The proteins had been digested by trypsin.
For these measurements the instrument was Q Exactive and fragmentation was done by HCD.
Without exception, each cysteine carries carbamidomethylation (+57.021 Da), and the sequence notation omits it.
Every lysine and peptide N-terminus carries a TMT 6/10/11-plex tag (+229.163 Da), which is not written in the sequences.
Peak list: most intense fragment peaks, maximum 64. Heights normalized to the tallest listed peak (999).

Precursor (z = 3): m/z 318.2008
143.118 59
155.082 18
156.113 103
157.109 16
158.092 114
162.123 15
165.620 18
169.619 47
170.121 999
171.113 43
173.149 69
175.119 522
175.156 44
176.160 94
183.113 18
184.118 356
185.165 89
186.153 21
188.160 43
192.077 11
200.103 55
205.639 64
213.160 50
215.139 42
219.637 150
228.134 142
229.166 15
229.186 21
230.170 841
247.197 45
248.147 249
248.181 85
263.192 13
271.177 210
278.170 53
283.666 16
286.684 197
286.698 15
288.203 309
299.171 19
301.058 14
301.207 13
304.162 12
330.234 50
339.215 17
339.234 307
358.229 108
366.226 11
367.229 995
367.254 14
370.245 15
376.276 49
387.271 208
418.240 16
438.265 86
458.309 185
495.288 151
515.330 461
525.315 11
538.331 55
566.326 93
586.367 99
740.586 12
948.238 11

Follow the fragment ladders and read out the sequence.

From precursor m/z 318.2008 and charge 3+, the neutral mass comes to 951.581 Da.

With water plus a proton (19.018) as the starting point, the y ladder from the C-terminus reads:
y1 175.119: +156.101 = R
y2 288.203: +113.084 = L/I
y3 387.271: +99.068 = V
y4 458.309: +71.038 = A
y5 515.330: +57.021 = G
y6 586.367: +71.037 = A
Interval from the last y ion to the full peptide (MH+): 366.22 = H with the terminal +229.16

b-ion ladder, read starting at the N-terminus, from a single proton (1.007):
b1 367.229: +366.222 = H with the terminal +229.16
b2 438.265: +71.036 = A
b3 495.288: +57.023 = G
b4 566.326: +71.038 = A
MH+ minus water minus the last b ion: 368.25 = a stretch that the mass alone does not identify

The spectrum is assigned to HAGAVIR, calculated mass 951.582 Da. Note that the steps do not separate L from I.

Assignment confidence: very strong
Peak assignments:
* 175.12 = y1
* 288.20 = y2
* 387.27 = y3
* 458.31 = y4
* 515.33 = y5
* 586.37 = y6
* 367.23 = b1
* 184.12 = b1++
* 438.27 = b2
* 219.64 = b2++
* 495.29 = b3
* 248.15 = b3++
* 566.33 = b4
* 283.67 = b4++
* 157.11 = y1-H2O
* 158.09 = y1-NH3
* 271.18 = y2-NH3
* 370.25 = y3-NH3
* 339.23 = a1
* 538.33 = a4
* 143.12 = AV-CO internal
* 171.11 = AV internal
* 185.17 = VI-CO internal
* 200.10 = AGA internal
* 213.16 = VI internal
* 228.13 = GAV internal
* 299.17 = AGAV internal
* 230.17 = intact tag